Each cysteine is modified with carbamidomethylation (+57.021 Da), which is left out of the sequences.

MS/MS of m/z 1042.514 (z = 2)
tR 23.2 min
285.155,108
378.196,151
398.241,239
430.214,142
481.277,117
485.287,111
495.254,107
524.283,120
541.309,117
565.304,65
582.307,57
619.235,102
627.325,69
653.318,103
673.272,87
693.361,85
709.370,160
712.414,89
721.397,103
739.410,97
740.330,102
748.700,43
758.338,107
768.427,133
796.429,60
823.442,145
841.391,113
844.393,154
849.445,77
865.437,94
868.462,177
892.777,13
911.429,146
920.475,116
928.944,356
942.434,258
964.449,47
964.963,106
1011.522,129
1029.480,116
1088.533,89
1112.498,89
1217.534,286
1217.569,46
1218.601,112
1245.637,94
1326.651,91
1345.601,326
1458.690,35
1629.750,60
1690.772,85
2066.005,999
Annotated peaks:
y4+: 378.196
y7+: 653.318
y8+: 740.330
y9+: 841.391
y10+: 942.434
y11+: 1029.480
y13+: 1217.534
y15+: 1345.601
y16+: 1458.690
y18+: 1629.750
y21++: 928.944
y22++: 964.449
b4+: 285.155
b5+: 398.241
b9+: 739.410
b10+: 796.429
y12-H2O+: 1112.498
b9-H2O+: 721.397
b11-H2O+: 849.445
b16-H2O+: 1326.651
Likeliest peptide: GVAGLGNGLGASTSTTSSTSGSSK (confidence 99%)
Bonds covered: 15 of 23 | Source protein: AAA+ ATPase domain-containing protein (CHLRE_13g580050v5, A0A2K3D0B8) | Protein positions: 320-343 | Species: Chlamydomonas reinhardtii | Precursor neutral mass: 2083.013 Da | Residues whose order the peaks leave open: G1-V2, N7-G8, S12-T13, S18-S20, G21-K24

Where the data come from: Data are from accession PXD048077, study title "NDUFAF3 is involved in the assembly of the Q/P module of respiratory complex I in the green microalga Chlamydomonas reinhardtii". Source species: Chlamydomonas reinhardtii. Sample details: material: purified mitochondria; extract: immunoprecipitation eluate. Digest: trypsin. Instrument of acquisition: Q Exactive.